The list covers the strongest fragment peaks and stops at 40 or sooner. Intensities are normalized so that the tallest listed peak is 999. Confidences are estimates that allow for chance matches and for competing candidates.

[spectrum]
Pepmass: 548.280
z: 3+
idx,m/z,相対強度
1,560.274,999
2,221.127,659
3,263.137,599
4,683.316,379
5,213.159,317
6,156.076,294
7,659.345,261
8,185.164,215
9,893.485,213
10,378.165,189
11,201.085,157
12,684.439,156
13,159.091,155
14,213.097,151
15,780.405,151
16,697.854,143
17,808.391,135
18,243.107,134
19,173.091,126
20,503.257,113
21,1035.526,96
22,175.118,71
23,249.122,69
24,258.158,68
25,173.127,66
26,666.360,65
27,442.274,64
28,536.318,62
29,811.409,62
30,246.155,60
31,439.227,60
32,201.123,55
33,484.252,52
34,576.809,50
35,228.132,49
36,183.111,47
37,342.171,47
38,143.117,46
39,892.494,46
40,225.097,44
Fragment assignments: {"156.076": "y1", "213.097": "y2", "683.316": "y6", "811.409": "y7", "576.809": "y10++", "697.854": "y12++", "249.122": "b2", "1035.526": "y9-H2O", "221.127": "a2"}
ID: TFNQVEIKPEMIGH
Confidence in the match: probable, 90%
Lower-ranked matches: -
Elemental formula: C73H115N19O22S
Monoisotopic mass: 1641.8185 Da
Matched intensity: 28%
Protein match: Small ribosomal subunit protein uS19 (RPS15, P62841)
Residues: 101-114
Neutral mass: 1641.818 Da
Specificity: one end was not made by the enzyme
Order not shown by the fragments: T1-F2, N3-Q4, V5-I7, P9-I12

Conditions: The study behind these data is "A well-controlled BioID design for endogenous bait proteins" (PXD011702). Biological source: Homo sapiens. The study develops a BioID proximity-labelling design for endogenous p53 in which a T2A-BirA* module is knocked into the TP53 locus and a base editor converts T2A cleavage into a p53-BirA* fusion, giving isogenic control and bait populations. Endogenous-design samples are compared with forced overexpression of p53-BirA* and parental controls by label-free quantification after doxorubicin treatment, in biological triplicate. Experimental condition: strain: HCT116; material: cells; treatment: doxorubicin and biotin; dose: doxorubicin 1 µM; biotin 50 µM; time: 24 h; medium: McCoy's 5A with dialyzed FBS; extract: streptavidin enrichment of biotinylated proteins. The digest was prepared with trypsin. The peptides were measured on Q Exactive. Fragments with a clear isotope pattern were recalculated as singly charged ions.